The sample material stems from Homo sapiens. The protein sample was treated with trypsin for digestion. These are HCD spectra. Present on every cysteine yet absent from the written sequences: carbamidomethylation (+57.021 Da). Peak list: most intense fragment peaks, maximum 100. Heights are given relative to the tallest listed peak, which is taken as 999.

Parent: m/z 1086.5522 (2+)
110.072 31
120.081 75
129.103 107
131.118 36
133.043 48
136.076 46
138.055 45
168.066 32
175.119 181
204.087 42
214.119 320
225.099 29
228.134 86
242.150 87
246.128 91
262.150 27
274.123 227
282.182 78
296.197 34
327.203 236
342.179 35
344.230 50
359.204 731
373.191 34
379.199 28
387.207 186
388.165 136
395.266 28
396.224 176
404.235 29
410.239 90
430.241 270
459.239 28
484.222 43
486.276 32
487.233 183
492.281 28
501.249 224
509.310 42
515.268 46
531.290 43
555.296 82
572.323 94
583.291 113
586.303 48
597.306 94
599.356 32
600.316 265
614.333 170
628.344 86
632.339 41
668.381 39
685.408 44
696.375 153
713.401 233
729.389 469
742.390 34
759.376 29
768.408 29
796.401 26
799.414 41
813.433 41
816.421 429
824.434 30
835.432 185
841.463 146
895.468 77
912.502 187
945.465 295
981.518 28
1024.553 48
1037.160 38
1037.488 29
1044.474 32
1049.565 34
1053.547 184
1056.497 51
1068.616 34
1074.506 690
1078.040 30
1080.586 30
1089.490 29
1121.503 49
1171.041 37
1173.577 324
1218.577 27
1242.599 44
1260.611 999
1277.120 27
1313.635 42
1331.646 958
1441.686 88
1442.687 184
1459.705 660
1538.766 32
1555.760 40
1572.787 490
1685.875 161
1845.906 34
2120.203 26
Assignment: VNLCLLQASVEESPTTAPSR
ID confidence: near certain, 99%
Modifications: only the fixed ones | Calculated monoisotopic mass: 2171.0892 Da | Bond coverage: 18 of 19 | From protein: Bridge-like lipid transfer protein family member 1 (BLTP1, Q2LD37) | Protein's organism: Homo sapiens | Observed mass: 2171.090 Da | Residues the ladder does not order: V1-N2
Fragment ions:
imm C(cam)	133.043
y1	175.119
b2	214.119
int(NL)	228.134
int(LQ)	242.150
int(LC-CO)	246.128
y2	262.150
int(LC)	274.123
b3	327.203
y3-NH3	342.179
y3	359.204
int(LCL)	387.207
int(NLC)	388.165
y4	430.241
a4	459.239
b4	487.233
int(NLCL)	501.249
int(CLLQ)	515.268
y5	531.290
a5	572.323
b5-NH3	583.291
b5	600.316
y6	632.339
a6	685.408
b6-NH3	696.375
b6	713.401
y7	729.389
y8	816.421
b7-NH3	824.434
b7	841.463
b8-NH3	895.468
b8	912.502
y9	945.465
b9-H2O	981.518
y10-H2O	1056.497
y10	1074.506
parent-NH3++	1078.040
b10-H2O	1080.586
y11	1173.577
y12-H2O	1242.599
y12	1260.611
y13-H2O	1313.635
y13	1331.646
y14-H2O	1441.686
y14-NH3	1442.687
y14	1459.705
y15-NH3	1555.760
y15	1572.787
y16	1685.875
y17	1845.906